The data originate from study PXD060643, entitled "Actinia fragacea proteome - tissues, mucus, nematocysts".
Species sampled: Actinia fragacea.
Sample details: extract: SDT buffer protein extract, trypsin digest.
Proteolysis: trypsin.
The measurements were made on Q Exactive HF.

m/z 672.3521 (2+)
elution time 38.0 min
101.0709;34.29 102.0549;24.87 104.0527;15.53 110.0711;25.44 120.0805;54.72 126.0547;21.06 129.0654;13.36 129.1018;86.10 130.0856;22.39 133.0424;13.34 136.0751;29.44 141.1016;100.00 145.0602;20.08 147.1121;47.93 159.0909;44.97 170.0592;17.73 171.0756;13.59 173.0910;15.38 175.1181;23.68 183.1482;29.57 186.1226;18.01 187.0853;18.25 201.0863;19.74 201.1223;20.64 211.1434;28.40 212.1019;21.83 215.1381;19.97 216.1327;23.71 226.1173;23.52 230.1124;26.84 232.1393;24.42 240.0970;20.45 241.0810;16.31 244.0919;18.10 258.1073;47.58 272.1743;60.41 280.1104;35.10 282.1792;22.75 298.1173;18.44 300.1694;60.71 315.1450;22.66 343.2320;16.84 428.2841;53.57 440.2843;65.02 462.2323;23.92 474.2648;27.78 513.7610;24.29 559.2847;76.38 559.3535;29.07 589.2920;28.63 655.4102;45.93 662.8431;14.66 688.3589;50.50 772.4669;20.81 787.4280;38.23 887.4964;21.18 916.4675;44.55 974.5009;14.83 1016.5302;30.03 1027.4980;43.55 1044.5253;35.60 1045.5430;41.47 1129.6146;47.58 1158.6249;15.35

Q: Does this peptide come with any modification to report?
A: None.

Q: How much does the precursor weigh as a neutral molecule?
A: By the relation M = (m/z − 1.00728) × 2, M is 1342.690 Da.

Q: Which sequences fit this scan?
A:
1) IWQEVVDNNVK, 99%

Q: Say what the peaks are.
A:
101.0709 imm(Q)
102.0549 imm(E)
129.1018 y1-H2O
130.0856 y1-NH3
147.1121 y1
159.0909 imm(W)
272.1743 a2
300.1694 b2
474.2648 y4
513.7610 y9-H2O 2+
589.2920 y5
688.3589 y6
787.4280 y7
916.4675 y8
1027.4980 y9-NH3
1044.5253 y9

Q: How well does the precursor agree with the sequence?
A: The m/z should be 672.3513 in theory, so the error is +1.1 ppm.